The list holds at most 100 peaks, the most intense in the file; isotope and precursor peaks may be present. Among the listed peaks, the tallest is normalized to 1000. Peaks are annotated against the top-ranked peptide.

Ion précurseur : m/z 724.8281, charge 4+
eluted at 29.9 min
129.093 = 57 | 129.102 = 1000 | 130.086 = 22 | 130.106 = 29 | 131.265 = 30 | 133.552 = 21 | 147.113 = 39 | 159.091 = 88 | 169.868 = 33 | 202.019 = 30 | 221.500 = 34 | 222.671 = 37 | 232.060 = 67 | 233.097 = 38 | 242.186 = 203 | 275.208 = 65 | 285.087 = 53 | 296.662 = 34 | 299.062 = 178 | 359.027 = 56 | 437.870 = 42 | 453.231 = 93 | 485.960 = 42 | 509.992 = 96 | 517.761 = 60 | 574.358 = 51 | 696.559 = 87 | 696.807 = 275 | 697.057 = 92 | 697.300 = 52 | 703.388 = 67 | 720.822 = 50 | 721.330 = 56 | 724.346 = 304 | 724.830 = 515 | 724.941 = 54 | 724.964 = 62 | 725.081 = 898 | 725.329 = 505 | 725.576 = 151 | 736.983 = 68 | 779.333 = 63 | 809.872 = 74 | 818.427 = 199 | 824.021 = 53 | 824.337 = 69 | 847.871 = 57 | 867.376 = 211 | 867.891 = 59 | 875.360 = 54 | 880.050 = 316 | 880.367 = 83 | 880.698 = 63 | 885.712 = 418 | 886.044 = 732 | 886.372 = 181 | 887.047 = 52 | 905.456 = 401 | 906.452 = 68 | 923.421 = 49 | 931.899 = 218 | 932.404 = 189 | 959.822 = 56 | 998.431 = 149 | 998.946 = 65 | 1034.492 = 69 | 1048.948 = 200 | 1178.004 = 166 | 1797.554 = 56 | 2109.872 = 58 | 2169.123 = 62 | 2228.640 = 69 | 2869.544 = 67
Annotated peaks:
- y1-18, 129.10
- y1-17, 130.09
- y1-18 M+1, 130.11
- y1, 147.11
- immonium W, 159.09
- b2, 242.19
- y2, 275.21
- y8^2+, 453.23
- y9^2+, 517.76
- y5, 574.36
- y24^4+, 696.56
- y24^4+ M+1, 696.81
- y24^4+ M+2, 697.06
- y12^2+, 697.30
- y6, 703.39
- precursor^4+, 724.83
- precursor^4+ M+1, 725.08
- precursor^4+ M+2, 725.33
- precursor^4+ M+3, 725.58
- b14^2+, 809.87
- y7, 818.43
- b15^2+, 867.38
- y23^3+, 885.71
- y23^3+ M+1, 886.04
- y23^3+ M+2, 886.37
- y8, 905.46
- y8 M+1, 906.45
- b16^2+, 931.90
- b16^2+ M+1, 932.40
- y18^2+, 998.43
- y9, 1034.49
- y19^2+, 1048.95
Possible identities:
1. IKWDEQTSNTKGDDDEESDEEAVKK 99%
Modifications: none
Formula: C119H186N32O52
Matched intensity: 71%
Bonds covered: 14 of 24
Protein match: U4/U6 small nuclear ribonucleoprotein Prp3 (PRPF3, O43395)
Location: 602-626
Neutral mass: 2895.283 Da

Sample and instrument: The sample was obtained from Homo sapiens. The sample was digested using trypsin. The spectra were recorded with HCD fragmentation.